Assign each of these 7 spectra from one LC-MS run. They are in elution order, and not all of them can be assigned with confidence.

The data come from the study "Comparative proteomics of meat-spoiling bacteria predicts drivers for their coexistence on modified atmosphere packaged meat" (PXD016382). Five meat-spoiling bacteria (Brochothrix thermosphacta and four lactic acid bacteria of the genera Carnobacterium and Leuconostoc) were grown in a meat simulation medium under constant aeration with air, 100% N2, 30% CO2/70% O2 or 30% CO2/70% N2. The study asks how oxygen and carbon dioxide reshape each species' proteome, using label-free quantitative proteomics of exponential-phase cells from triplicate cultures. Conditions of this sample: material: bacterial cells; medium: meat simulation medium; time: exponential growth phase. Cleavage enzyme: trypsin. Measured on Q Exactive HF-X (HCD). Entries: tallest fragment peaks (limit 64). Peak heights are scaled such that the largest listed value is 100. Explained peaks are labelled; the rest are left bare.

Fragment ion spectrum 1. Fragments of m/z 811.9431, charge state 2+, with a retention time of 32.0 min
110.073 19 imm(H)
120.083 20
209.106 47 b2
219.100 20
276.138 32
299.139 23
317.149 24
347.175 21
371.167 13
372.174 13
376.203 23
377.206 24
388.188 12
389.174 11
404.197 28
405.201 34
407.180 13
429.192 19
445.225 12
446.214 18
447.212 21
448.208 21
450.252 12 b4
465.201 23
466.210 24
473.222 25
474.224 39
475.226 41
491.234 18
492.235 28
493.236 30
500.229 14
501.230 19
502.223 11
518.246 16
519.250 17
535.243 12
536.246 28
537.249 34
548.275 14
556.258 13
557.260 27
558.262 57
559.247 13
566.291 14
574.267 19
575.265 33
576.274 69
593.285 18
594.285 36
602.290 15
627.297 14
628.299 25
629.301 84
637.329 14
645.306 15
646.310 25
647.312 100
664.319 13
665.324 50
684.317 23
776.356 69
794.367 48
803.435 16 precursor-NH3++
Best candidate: HALQTQLQQSVNQK (low)
Measured neutral mass: 1621.872 Da

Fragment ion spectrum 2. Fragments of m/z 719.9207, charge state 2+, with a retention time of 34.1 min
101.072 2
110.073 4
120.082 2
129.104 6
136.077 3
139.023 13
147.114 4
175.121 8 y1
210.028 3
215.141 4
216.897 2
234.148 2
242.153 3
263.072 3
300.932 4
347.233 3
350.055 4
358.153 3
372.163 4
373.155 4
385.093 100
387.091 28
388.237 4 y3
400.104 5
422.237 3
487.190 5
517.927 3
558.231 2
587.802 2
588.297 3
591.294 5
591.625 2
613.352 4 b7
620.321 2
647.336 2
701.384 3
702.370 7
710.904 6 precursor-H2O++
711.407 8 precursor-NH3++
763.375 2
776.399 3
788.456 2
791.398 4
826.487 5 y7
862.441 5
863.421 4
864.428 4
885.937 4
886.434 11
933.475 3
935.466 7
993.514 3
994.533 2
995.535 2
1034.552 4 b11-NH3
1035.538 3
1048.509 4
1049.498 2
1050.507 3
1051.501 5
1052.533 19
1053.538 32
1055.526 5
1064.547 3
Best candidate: LASGAGRPIVEVNR (low)
Measured neutral mass: 1437.827 Da

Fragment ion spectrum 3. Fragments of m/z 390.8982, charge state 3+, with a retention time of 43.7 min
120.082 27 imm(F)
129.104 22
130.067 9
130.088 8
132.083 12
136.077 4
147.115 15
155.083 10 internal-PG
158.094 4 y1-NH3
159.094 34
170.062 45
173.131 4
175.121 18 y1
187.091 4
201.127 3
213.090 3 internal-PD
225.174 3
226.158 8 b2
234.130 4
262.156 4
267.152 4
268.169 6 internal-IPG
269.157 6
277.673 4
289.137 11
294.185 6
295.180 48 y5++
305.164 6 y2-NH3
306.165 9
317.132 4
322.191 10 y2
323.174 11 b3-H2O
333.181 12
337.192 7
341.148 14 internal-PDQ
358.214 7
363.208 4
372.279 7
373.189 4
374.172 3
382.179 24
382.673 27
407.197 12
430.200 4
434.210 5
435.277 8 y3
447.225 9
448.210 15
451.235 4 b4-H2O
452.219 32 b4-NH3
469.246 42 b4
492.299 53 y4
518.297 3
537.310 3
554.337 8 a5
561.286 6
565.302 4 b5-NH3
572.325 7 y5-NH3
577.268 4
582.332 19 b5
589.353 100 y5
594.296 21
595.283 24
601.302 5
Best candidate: KPDQIPGIFR (very high)
Theoretical neutral mass: 1169.6557 Da
Mass error: +14.6 ppm
Share of listed intensity explained: 51%
Measured neutral mass: 1169.673 Da

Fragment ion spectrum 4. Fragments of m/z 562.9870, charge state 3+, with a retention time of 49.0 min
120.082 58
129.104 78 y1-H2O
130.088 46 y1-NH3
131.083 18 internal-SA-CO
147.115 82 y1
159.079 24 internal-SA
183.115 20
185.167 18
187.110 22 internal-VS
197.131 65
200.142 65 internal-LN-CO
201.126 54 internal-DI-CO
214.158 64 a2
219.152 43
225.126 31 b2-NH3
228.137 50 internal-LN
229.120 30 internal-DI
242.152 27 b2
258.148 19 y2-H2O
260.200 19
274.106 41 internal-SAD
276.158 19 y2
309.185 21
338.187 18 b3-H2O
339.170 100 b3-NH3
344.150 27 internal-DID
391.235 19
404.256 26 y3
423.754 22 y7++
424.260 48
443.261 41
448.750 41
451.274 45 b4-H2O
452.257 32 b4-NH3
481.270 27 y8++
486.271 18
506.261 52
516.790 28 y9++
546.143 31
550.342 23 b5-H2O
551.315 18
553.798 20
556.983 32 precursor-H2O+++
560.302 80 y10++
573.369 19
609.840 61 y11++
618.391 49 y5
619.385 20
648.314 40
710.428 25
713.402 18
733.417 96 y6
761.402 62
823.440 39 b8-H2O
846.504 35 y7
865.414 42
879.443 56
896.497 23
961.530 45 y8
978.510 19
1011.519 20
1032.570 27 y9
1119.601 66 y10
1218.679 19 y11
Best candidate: QLNIVSADIDTLKEK (very high)
Theoretical neutral mass: 1685.9200 Da
Mass error: +11.4 ppm
Share of listed intensity explained: 64%
Measured neutral mass: 1685.939 Da

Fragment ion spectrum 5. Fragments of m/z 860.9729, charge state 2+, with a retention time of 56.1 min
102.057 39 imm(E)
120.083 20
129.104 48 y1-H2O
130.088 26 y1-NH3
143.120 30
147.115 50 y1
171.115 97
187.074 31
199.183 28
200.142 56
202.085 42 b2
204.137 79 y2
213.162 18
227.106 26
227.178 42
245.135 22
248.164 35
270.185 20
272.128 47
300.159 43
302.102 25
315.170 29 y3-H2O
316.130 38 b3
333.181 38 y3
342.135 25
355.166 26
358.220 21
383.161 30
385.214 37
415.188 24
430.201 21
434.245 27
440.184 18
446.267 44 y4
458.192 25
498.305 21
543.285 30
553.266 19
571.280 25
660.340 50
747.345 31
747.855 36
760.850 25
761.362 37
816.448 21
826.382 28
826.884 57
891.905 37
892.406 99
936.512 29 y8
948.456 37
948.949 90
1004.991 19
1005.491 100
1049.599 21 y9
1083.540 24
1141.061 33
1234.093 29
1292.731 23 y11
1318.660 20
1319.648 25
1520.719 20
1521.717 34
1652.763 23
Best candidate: SNNIDKLYDIVLEGK (very high)
Theoretical neutral mass: 1719.9043 Da
Mass error: +15.6 ppm
Share of listed intensity explained: 22%
Measured neutral mass: 1719.931 Da

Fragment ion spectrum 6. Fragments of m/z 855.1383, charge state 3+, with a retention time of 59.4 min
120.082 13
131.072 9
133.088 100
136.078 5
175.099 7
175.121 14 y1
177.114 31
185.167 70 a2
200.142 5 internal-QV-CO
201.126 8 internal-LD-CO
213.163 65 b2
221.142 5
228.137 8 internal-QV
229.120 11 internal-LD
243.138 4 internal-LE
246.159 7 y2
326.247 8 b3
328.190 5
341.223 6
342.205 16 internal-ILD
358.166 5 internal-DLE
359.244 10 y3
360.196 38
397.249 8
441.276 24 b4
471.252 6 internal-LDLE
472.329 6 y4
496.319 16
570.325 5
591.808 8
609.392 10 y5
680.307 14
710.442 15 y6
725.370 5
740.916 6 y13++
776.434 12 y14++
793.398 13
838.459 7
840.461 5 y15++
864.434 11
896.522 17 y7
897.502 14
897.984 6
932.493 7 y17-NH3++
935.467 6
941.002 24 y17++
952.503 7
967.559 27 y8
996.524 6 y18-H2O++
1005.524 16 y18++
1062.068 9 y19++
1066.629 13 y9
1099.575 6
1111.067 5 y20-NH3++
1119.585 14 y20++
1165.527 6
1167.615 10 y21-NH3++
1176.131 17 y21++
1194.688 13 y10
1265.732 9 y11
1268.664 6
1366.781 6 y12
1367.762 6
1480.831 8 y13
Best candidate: VILDLESNQANTAQVAWTHLLAR (very high)
Theoretical neutral mass: 2562.3554 Da
Mass error: +14.7 ppm
Share of listed intensity explained: 59%
Measured neutral mass: 2562.393 Da

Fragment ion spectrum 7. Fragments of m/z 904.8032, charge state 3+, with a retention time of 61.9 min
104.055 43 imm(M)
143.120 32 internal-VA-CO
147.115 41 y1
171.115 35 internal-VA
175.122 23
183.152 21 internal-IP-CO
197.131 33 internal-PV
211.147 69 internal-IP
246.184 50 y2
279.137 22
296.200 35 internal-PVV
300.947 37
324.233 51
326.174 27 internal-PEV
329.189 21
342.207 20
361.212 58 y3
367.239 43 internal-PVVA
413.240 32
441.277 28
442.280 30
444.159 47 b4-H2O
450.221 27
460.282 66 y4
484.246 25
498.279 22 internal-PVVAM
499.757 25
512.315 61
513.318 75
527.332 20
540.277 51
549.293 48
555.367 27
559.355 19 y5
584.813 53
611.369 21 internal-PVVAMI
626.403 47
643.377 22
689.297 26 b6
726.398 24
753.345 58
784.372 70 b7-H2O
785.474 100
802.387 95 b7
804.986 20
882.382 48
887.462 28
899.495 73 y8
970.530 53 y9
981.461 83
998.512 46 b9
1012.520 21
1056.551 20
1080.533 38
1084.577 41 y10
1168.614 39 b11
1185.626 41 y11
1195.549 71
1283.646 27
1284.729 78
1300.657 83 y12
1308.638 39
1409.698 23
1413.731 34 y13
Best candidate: EANM(+15.99)LNIPVVAMIDTNANPEVVDVK (very high)
Theoretical neutral mass: 2711.3510 Da
Mass error: +13.5 ppm
Share of listed intensity explained: 47%
Measured neutral mass: 2711.388 Da